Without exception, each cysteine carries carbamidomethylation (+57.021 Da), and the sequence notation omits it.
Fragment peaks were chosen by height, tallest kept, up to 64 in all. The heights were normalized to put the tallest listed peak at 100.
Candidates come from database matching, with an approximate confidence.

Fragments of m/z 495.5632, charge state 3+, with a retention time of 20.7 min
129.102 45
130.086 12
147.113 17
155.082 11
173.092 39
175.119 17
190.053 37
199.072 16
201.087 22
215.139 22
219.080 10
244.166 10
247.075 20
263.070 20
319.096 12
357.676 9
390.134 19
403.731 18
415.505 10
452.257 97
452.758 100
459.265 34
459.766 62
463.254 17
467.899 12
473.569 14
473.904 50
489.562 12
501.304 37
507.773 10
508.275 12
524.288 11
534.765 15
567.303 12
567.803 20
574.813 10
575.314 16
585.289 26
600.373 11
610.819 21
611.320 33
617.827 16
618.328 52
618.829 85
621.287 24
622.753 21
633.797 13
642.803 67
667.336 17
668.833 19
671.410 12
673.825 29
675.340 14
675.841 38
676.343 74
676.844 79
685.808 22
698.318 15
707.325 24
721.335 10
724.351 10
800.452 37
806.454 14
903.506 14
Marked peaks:
mz,ion
147.11,y(1) +K
724.35,y(6)
534.77,y(9)^2 +SEK
585.29,y(10)^2 +T
642.80,y(11)^2 +D
707.33,y(12)^2 +E
201.09,b(2) +AE
129.10,y(1)-18
130.09,y(1)-17
633.80,y(11)-18^2
698.32,y(12)-18^2
173.09,a(2)
489.56,parent-18^3
Candidate peptides:
1. AEDTSEKEFTAEK (prob. 0.99)
Mods: none | Chemical formula: C62H97N15O27 | Monoisotopic mass: 1483.6678 Da | Precursor mass error: -0.0 ppm | Backbone bonds with an ion: 6 of 12 | Observed mass: 1483.668 Da

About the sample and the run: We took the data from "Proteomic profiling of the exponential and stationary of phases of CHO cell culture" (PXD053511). Sample organism: Cricetulus griseus. Recorded for this sample: strain: CHO-K1GS (non-antibody producing); material: cell pellet; medium: CD FortiCHO with 4 mM L-glutamine; treatment: cycloheximide before harvest; dose: 100 µg/ml for 5 min; time: 96 h (exponential phase). Protease: trypsin. Mass spectrometer: Orbitrap Eclipse. Fragmentation method: HCD.